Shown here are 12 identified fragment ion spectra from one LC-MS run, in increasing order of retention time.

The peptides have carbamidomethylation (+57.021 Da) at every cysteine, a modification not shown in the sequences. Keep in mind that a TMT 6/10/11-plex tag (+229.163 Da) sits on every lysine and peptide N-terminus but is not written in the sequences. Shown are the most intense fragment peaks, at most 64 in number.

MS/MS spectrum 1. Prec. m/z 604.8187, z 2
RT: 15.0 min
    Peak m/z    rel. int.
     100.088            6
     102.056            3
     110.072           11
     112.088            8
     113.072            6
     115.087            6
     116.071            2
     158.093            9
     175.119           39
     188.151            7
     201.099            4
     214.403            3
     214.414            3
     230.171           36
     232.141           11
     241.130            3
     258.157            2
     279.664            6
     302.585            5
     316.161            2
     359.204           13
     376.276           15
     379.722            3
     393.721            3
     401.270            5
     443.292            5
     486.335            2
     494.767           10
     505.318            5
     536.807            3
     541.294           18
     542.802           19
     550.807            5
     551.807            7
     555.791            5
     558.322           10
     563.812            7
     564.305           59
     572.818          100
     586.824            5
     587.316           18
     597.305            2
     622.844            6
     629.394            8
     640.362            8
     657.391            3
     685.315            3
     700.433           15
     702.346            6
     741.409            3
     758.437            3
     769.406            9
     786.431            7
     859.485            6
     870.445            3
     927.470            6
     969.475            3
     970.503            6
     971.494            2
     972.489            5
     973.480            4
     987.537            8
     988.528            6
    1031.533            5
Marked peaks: 175.119 is y1 +R | 443.292 is b2 +GR | 558.322 is b3 +D | 657.391 is b4 +V | 786.431 is b5 +E | 393.721 is b5^2 | 158.093 is y1-NH3 | 258.157 is y2-CH4SO | 359.204 is y3-CH4SO | 587.316 is y5-CH4SO | 702.346 is y6-CH4SO | 541.294 is b3-NH3 | 640.362 is b4-NH3 | 769.406 is b5-NH3 | 870.445 is b6-NH3 | 629.394 is a4 | 758.437 is a5 | 572.818 is prec-CH4SO^2 | 102.056 is imm(E) | 112.088 is imm(R-NH3) | 230.171 is whole tag
Best hit: GRDVETM[Oxidation]R
Match confidence: high
Formula: C45[13C]4H86N15[15N]O17S
Neutral mass: 1207.623 Da
Residues the ladder does not order: G1-R2, T6-M7

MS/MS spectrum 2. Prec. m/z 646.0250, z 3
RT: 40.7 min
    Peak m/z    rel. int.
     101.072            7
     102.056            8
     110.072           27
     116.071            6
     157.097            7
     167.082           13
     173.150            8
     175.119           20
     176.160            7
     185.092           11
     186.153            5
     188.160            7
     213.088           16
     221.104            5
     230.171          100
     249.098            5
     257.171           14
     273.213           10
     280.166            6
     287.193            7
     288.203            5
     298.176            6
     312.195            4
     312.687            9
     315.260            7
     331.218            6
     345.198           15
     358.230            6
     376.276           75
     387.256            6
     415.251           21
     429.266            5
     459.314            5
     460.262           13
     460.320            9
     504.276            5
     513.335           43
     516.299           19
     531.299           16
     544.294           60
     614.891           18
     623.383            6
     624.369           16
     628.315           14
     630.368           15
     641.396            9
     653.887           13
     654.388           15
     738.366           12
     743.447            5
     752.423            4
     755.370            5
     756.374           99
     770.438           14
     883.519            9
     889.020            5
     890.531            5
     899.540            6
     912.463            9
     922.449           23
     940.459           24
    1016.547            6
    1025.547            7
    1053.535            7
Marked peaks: 376.276 is y1 +K | 513.335 is y2 +H | 257.171 is y2^2 | 641.396 is y3 +Q | 770.438 is y4 +E | 883.519 is y5 +L | 287.193 is b1 +G | 415.251 is b2 +Q | 544.294 is b3 +E | 756.374 is b5 +PD | 940.459 is b7 +PS | 1053.535 is b8 +L | 623.383 is y3-H2O | 624.369 is y3-NH3 | 312.687 is y3-NH3^2 | 752.423 is y4-H2O | 738.366 is b5-H2O | 922.449 is b7-H2O | 387.256 is a2 | 516.299 is a3 | 912.463 is a7 | 1025.547 is a8 | 157.097 is internal PS-CO | 167.082 is internal PS-H2O | 185.092 is internal PS | 213.088 is internal PD | 280.166 is internal PSL-H2O | 298.176 is internal PSL | 101.072 is imm(Q) | 102.056 is imm(E) | 110.072 is imm(H) | 230.171 is whole tag
Best hit: GQEPDPSLLEQHK
Match confidence: high
Formula: C79[13C]8H140N20[15N]2O27
Neutral mass: 1935.053 Da
Residues the ladder does not order: P4-D5, P6-S7

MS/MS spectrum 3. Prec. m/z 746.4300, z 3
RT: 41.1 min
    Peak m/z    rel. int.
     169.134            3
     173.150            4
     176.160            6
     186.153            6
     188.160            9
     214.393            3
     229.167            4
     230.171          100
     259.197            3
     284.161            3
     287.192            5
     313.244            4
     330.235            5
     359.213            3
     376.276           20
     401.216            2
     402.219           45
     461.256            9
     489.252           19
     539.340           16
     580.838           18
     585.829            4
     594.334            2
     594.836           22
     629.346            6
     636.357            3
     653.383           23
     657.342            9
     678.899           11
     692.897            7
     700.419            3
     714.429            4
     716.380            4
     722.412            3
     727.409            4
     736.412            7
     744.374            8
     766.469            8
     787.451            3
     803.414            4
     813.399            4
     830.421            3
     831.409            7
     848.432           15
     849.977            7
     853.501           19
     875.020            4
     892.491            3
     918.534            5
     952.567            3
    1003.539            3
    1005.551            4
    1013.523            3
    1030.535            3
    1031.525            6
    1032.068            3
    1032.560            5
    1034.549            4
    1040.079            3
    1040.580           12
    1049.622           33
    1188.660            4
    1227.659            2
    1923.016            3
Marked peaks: 376.276 is y1 +K | 539.340 is y2 +Y | 653.383 is y3 +N | 766.469 is y4 +I | 853.501 is y5 +S | 952.567 is y6 +V | 1049.622 is y7 +P | 875.020 is y12^2 | 918.534 is y13^2 +S | 287.192 is b1 +G | 402.219 is b2 +D | 489.252 is b3 +S | 657.342 is b5 +PA | 744.374 is b6 +S | 831.409 is b7 +S | 1188.660 is b8 +K | 594.836 is b8^2 | 692.897 is b10^2 +PV | 736.412 is b11^2 +S | 849.977 is b13^2 +IN | 636.357 is y3-NH3 | 813.399 is b7-H2O | 585.829 is b8-H2O^2 | 727.409 is b11-H2O^2 | 259.197 is a1 | 461.256 is a3 | 629.346 is a5 | 716.380 is a6 | 803.414 is a7 | 284.161 is internal PVS | 700.419 is internal PASSK | 230.171 is whole tag
Best hit: GDSPASSKPVSINYK
Match confidence: high
Formula: C91[13C]12H168N21[15N]3O30
Neutral mass: 2236.268 Da
Residues the ladder does not order: P4-A5

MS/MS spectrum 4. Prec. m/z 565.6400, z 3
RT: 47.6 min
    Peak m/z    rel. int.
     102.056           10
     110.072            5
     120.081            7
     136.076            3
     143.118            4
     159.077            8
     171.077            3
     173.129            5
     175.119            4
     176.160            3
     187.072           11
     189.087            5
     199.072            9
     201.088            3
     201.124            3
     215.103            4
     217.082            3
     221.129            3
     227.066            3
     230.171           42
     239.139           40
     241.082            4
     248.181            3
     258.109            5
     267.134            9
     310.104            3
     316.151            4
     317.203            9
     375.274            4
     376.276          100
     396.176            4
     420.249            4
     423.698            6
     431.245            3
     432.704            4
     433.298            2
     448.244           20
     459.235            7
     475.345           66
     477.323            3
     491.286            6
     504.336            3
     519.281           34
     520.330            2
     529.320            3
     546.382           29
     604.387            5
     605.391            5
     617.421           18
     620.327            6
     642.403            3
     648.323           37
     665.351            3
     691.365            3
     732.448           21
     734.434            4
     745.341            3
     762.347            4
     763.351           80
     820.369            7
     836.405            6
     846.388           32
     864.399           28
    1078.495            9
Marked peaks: 376.276 is y1 +K | 475.345 is y2 +V | 546.382 is y3 +A | 617.421 is y4 +A | 732.448 is y5 +D | 317.203 is b1 +S | 448.244 is b2 +M | 519.281 is b3 +A | 648.323 is b4 +E | 763.351 is b5 +D | 864.399 is b6 +T | 1078.495 is b8 +VD | 745.341 is b5-H2O | 846.388 is b6-H2O | 420.249 is a2 | 491.286 is a3 | 620.327 is a4 | 836.405 is a6 | 159.077 is internal DA-CO | 173.129 is internal TV-CO | 187.072 is internal DA | 189.087 is internal DT-CO | 199.072 is internal DT-H2O | 201.088 is internal AE | 201.124 is internal TV | 215.103 is internal VD | 217.082 is internal DT | 258.109 is internal DAA | 316.151 is internal DTV | 102.056 is imm(E) | 230.171 is whole tag
Best hit: SMAEDTVDAAVK
Match confidence: high
Formula: C66[13C]8H125N15[15N]2O25S
Neutral mass: 1693.898 Da
Residues the ladder does not order: none

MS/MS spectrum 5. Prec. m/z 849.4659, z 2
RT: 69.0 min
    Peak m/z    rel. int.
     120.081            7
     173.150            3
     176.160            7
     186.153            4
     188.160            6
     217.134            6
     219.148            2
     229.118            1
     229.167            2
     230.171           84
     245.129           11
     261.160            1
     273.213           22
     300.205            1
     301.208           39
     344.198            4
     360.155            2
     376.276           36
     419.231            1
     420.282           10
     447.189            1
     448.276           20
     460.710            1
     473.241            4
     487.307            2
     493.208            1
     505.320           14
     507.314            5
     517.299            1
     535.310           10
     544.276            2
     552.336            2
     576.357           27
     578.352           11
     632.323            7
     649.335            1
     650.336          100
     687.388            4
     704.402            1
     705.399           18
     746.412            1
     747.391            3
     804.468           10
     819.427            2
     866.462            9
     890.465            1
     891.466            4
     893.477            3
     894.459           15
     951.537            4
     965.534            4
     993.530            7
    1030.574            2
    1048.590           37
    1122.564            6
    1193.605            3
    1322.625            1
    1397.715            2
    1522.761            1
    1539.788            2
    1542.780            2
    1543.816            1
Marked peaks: 376.276 is y1 +K | 505.320 is y2 +E | 576.357 is y3 +A | 705.399 is y4 +E | 804.468 is y5 +V | 951.537 is y6 +F | 1048.590 is y7 +P | 1397.715 is y10 +FSD | 301.208 is b1 +A | 448.276 is b2 +F | 535.310 is b3 +S | 650.336 is b4 +D | 747.391 is b5 +P | 894.459 is b6 +F | 993.530 is b7 +V | 1122.564 is b8 +E | 1193.605 is b9 +A | 487.307 is y2-H2O | 687.388 is y4-H2O | 1030.574 is y7-H2O | 517.299 is b3-H2O | 632.323 is b4-H2O | 273.213 is a1 | 420.282 is a2 | 507.314 is a3 | 866.462 is a6 | 965.534 is a7 | 217.134 is internal PF-CO | 229.118 is internal VE | 245.129 is internal PF | 344.198 is internal PFV | 360.155 is internal DPF | 447.189 is internal FSDP | 473.241 is internal PFVE | 544.276 is internal PFVEA | 120.081 is imm(F) | 230.171 is whole tag
Best hit: AFSDPFVEAEK
Match confidence: high
Formula: C73[13C]8H122N14[15N]2O23
Neutral mass: 1696.917 Da
Residues the ladder does not order: none

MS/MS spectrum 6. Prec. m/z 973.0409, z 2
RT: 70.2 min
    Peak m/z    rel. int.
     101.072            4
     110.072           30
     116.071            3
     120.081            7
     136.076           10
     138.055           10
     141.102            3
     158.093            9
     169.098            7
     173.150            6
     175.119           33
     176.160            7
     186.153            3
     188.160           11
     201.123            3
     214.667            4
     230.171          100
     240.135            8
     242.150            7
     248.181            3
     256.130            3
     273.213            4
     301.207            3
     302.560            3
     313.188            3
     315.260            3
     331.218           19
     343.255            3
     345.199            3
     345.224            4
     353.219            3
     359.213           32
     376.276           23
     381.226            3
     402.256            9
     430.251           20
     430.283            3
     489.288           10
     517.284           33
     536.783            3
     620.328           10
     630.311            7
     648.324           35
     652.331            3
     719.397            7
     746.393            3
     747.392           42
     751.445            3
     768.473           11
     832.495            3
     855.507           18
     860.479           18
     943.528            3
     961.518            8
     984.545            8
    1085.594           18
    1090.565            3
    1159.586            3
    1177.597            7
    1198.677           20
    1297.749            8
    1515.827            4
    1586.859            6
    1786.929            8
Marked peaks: 175.119 is y1 +R | 768.473 is y7 | 855.507 is y8 +S | 984.545 is y9 +E | 1085.594 is y10 +T | 1198.677 is y11 +I | 1297.749 is y12 +V | 1515.827 is y14 +SM | 1586.859 is y15 +A | 359.213 is b1 +E | 430.251 is b2 +A | 517.284 is b3 +S | 648.324 is b4 +M | 747.392 is b5 +V | 860.479 is b6 +I | 961.518 is b7 +T | 1090.565 is b8 +E | 1177.597 is b9 +S | 158.093 is y1-NH3 | 751.445 is y7-NH3 | 630.311 is b4-H2O | 1159.586 is b9-H2O | 331.218 is a1 | 402.256 is a2 | 489.288 is a3 | 620.328 is a4 | 719.397 is a5 | 141.102 is internal PA-CO | 169.098 is internal PA | 240.135 is internal PAA | 242.150 is internal LQ | 256.130 is internal SPA | 313.188 is internal ALQ | 353.219 is internal PAAL | 101.072 is imm(Q) | 230.171 is whole tag
Best hit: EASMVITESPAALQLR
Match confidence: high
Formula: C81[13C]4H146N21[15N]O27S
Neutral mass: 1944.067 Da
Residues the ladder does not order: P10-L15

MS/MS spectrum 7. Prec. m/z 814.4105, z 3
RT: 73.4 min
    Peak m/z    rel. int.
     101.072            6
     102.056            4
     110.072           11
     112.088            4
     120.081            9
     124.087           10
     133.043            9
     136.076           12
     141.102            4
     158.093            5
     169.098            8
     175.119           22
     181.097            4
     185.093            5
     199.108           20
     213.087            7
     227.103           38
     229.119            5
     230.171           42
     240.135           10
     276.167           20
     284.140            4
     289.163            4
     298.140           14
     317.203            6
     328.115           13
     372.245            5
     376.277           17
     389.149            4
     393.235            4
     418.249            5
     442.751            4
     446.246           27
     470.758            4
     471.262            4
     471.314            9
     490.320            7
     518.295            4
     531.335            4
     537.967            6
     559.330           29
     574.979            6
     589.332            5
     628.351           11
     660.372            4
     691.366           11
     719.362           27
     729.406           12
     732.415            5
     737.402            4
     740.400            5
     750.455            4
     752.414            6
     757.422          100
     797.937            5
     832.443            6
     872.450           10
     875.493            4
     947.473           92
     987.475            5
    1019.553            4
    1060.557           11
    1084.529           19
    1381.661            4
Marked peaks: 175.119 is y1 +R | 276.167 is y2 +T | 518.295 is y4 +LE | 589.332 is y5 +A | 660.372 is y6 +A | 757.422 is y7 +P | 872.450 is y8 +D | 987.475 is y9 +D | 1084.529 is y10 +P | 1381.661 is y13 +PEA | 317.203 is b1 +S | 446.246 is b2 +E | 559.330 is b3 +L | 719.362 is b4 +C | 832.443 is b5 +L | 947.473 is b6 +D | 1060.557 is b7 +L | 158.093 is y1-NH3 | 740.400 is y7-NH3 | 418.249 is a2 | 531.335 is a3 | 691.366 is a4 | 141.102 is internal AP-CO | 169.098 is internal AP | 185.093 is internal PD-CO | 199.108 is internal PE-CO | 213.087 is internal PD | 227.103 is internal PE | 229.119 is internal LD | 240.135 is internal PAA | 298.140 is internal PEA | 328.115 is internal PDD | 389.149 is internal CLD | 102.056 is imm(E) | 112.088 is imm(R-NH3) | 133.043 is imm(C(cam)) | 230.171 is whole tag
Best hit: SELCLDLPEAPDDPAALETR
Match confidence: high
Formula: C101[13C]4H170N25[15N]O38S
Neutral mass: 2440.210 Da
Residues the ladder does not order: P8-A10, L17-E18

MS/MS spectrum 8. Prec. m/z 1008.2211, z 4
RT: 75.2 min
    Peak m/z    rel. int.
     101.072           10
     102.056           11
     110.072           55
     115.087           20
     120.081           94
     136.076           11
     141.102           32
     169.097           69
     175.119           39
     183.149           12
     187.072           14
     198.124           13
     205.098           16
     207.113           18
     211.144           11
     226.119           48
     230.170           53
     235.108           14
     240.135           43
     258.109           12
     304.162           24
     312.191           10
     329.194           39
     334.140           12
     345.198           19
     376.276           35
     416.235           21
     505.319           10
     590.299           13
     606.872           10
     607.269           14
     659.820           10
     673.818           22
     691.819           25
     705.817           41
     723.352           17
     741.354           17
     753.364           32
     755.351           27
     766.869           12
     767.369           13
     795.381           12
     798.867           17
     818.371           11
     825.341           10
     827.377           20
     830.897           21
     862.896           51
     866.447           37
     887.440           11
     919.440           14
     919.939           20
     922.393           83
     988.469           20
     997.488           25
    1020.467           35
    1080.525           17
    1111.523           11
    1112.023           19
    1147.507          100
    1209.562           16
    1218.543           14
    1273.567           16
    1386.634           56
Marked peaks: 175.119 is y1 +R | 304.162 is y2 +E | 607.269 is y5 +SSE | 825.341 is y7 +SM | 922.393 is y8 +P | 1147.507 is y10 +PQ | 1218.543 is y11 +A | 1386.634 is y13 +PA | 345.198 is b1 +D | 416.235 is b2 +A | 590.299 is b4 +SS | 753.364 is b5 +Y | 866.447 is b6 +L | 997.488 is b7 +M | 1273.567 is b9 +M[Oxidation]E | 705.817 is b10^2 +H | 755.351 is b11^2 +V | 798.867 is b12^2 +S | 827.377 is b13^2 +G | 862.896 is b14^2 +A | 919.440 is b15^2 +L | 1020.467 is b17^2 +SD | 1080.525 is b8-CH4SO | 1209.562 is b9-CH4SO | 818.371 is b13-H2O^2 | 1111.523 is b19-H2O^2 | 141.102 is internal AP-CO | 169.097 is internal AP | 187.072 is internal GE | 198.124 is internal PQ-CO | 205.098 is internal FG | 207.113 is internal SF-CO | 226.119 is internal PQ | 235.108 is internal SF | 240.135 is internal APA | 258.109 is internal GEA | 334.140 is internal FGE | 101.072 is imm(Q) | 102.056 is imm(E) | 110.072 is imm(H) | 120.081 is imm(F) | 136.076 is imm(Y) | 230.170 is whole tag | 919.939 is b15^2 M+1 | 1112.023 is b19-H2O^2 M+1
Best hit: DASSYLMM[Oxidation]EHVSGALSDLSFGEAPAAPQPSMSSEER
Match confidence: fairly high
Formula: C167[13C]4H266N43[15N]O62S3
Neutral mass: 4028.855 Da
Residues the ladder does not order: M8-E9, S16-D17, L18-A23, P24-A25, P27-Q28, S30-M31, S32-E34

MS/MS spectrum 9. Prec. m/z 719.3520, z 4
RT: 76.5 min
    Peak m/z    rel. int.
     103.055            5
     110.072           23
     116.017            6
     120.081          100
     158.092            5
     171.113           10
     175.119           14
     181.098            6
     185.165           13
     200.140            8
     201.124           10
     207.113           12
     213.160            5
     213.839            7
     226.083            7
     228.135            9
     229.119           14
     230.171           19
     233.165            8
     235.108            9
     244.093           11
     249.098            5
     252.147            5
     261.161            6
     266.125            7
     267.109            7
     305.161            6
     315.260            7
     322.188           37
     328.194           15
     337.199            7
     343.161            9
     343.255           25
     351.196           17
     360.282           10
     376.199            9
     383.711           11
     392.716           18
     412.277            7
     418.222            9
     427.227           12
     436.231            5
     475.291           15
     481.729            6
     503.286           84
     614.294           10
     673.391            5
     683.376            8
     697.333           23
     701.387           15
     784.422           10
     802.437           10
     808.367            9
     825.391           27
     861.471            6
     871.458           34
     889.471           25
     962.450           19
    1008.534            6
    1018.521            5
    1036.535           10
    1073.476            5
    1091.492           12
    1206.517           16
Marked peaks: 175.119 is y1 +R | 322.188 is y2 +F | 614.294 is y4 +YE | 343.255 is b1 +L | 503.286 is b2 +C | 701.387 is b4 +PT | 802.437 is b5 +T | 889.471 is b6 +S | 1036.535 is b7 +F | 158.092 is y1-NH3 | 305.161 is y2-NH3 | 697.333 is y5-CH4SO | 825.391 is y6-CH4SO | 962.450 is y7-CH4SO | 1091.492 is y8-CH4SO | 1206.517 is y9-CH4SO | 683.376 is b4-H2O | 784.422 is b5-H2O | 871.458 is b6-H2O | 1018.521 is b7-H2O | 315.260 is a1 | 475.291 is a2 | 673.391 is a4 | 861.471 is a6 | 1008.534 is a7 | 185.165 is internal LV-CO | 200.140 is internal NL-CO | 201.124 is internal VE-CO | 207.113 is internal SF-CO | 213.160 is internal LV | 226.083 is internal EN-H2O | 228.135 is internal NL | 229.119 is internal VE | 233.165 is internal FL-CO | 235.108 is internal SF | 244.093 is internal EN | 249.098 is internal EH-H2O | 261.161 is internal FL | 266.125 is internal HQ | 267.109 is internal EH | 343.161 is internal VEN | 110.072 is imm(H) | 120.081 is imm(F) | 230.171 is whole tag
Best hit: LCPTTSFLVENLDEHQM[Oxidation]YEFR
Match confidence: fairly high
Formula: C124[13C]4H193N30[15N]O40S2
Neutral mass: 2873.379 Da
Residues the ladder does not order: P3-T4, L8-M17, Y18-E19

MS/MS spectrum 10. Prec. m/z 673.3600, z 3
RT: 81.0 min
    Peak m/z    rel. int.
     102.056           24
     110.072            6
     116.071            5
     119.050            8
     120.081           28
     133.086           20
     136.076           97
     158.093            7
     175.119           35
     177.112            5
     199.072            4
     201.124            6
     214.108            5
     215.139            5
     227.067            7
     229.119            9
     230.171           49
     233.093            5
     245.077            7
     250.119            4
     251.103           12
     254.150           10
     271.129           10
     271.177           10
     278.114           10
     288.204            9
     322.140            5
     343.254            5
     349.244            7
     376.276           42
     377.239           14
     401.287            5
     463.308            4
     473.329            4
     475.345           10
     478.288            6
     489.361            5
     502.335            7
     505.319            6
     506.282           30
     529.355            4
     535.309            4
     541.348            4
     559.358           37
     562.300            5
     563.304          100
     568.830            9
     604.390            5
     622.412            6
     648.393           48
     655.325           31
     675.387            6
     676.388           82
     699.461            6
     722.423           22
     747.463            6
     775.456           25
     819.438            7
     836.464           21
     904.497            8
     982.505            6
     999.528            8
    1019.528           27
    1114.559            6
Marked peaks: 175.119 is y1 +R | 288.204 is y2 +L | 401.287 is y3 +L | 502.335 is y4 +T | 559.358 is y5 +G | 722.423 is y6 +Y | 836.464 is y7 +N | 999.528 is y8 +Y | 1114.559 is y9 +D | 377.239 is b1 +F | 506.282 is b2 +E | 563.304 is b3 +G | 676.388 is b4 +I | 775.456 is b5 +V | 904.497 is b6 +E | 1019.528 is b7 +D | 158.093 is y1-NH3 | 271.177 is y2-NH3 | 541.348 is y5-H2O | 819.438 is y7-NH3 | 982.505 is y8-NH3 | 349.244 is a1 | 478.288 is a2 | 535.309 is a3 | 648.393 is a4 | 747.463 is a5 | 201.124 is internal VE-CO | 215.139 is internal TL | 227.067 is internal ED-H2O | 229.119 is internal VE | 245.077 is internal ED | 250.119 is internal YN-CO | 278.114 is internal YN | 322.140 is internal YGT | 102.056 is imm(E) | 120.081 is imm(F) | 136.076 is imm(Y) | 230.171 is whole tag
Best hit: FEGIVEDYNYGTLLR
Match confidence: fairly high
Formula: C90[13C]4H141N20[15N]O28
Neutral mass: 2017.058 Da
Residues the ladder does not order: none

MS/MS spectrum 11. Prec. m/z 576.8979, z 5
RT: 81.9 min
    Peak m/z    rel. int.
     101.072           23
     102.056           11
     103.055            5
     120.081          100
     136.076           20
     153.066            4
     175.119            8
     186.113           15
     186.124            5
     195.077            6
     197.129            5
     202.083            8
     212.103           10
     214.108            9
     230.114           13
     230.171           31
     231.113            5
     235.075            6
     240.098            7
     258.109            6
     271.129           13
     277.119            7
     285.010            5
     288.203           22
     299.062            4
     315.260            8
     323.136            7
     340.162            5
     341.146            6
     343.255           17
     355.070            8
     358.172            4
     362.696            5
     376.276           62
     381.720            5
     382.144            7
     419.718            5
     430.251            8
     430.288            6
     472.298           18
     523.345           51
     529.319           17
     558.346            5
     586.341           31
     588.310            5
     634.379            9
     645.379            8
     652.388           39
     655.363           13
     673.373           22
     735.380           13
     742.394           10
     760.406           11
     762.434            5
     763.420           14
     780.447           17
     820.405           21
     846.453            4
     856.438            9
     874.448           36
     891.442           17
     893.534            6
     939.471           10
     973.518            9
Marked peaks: 376.276 is y1 +K | 523.345 is y2 +F | 652.388 is y3 +E | 780.447 is y4 +Q | 893.534 is y5 +I | 343.255 is b1 +I | 472.298 is b2 +E | 529.319 is b3 +G | 586.341 is b4 +G | 673.373 is b5 +S | 760.406 is b6 +S | 874.448 is b7 +N | 973.518 is b8 +V | 634.379 is y3-H2O | 762.434 is y4-H2O | 763.420 is y4-NH3 | 381.720 is y4-H2O^2 | 655.363 is b5-H2O | 742.394 is b6-H2O | 856.438 is b7-H2O | 315.260 is a1 | 558.346 is a4 | 645.379 is a5 | 846.453 is a7 | 202.083 is internal SN | 212.103 is internal QT-H2O | 230.114 is internal QT | 235.075 is internal SM[Oxidation] | 240.098 is internal EQ-H2O | 258.109 is internal EQ | 277.119 is internal FE | 340.162 is internal QTQ-H2O | 358.172 is internal QTQ | 382.144 is internal FSM[Oxidation] | 101.072 is imm(Q) | 102.056 is imm(E) | 120.081 is imm(F) | 230.171 is whole tag
Best hit: IEGGSSNVFSM[Oxidation]FEQTQIQEFK
Match confidence: high
Formula: C122[13C]8H200N28[15N]2O41S
Neutral mass: 2879.453 Da
Residues the ladder does not order: F9-Q16

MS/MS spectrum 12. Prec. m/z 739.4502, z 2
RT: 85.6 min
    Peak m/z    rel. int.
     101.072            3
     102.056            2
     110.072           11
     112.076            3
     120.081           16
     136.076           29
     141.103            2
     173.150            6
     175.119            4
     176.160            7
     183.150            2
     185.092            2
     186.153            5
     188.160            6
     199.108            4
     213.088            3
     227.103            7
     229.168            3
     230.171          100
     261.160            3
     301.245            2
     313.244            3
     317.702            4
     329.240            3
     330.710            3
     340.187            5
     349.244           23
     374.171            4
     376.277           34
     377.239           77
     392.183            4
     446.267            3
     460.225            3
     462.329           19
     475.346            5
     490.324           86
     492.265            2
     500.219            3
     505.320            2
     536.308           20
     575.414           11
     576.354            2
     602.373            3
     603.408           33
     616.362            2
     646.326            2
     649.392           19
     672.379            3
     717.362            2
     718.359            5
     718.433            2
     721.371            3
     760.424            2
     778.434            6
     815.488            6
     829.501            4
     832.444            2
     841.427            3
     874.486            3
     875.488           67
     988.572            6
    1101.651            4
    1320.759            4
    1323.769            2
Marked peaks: 376.277 is y1 +K | 536.308 is y2 +C | 649.392 is y3 +L | 778.434 is y4 +E | 875.488 is y5 +P | 988.572 is y6 +I | 1101.651 is y7 +L | 377.239 is b1 +F | 490.324 is b2 +L | 603.408 is b3 +I | 829.501 is b5 +PE | 760.424 is y4-H2O | 349.244 is a1 | 462.329 is a2 | 575.414 is a3 | 199.108 is internal PE-CO | 227.103 is internal PE | 340.187 is internal IPE | 500.219 is internal PELC | 102.056 is imm(E) | 120.081 is imm(F) | 230.171 is whole tag
Best hit: FLIPELCK
Match confidence: high
Formula: C64[13C]8H118N12[15N]2O16S
Neutral mass: 1476.886 Da
Residues the ladder does not order: none

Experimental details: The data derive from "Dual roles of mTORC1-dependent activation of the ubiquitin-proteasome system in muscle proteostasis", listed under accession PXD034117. The sample was obtained from Mus musculus. Sample details: material: skeletal muscle. Digestion of the proteins employed trypsin. MS instrument: Q Exactive HF.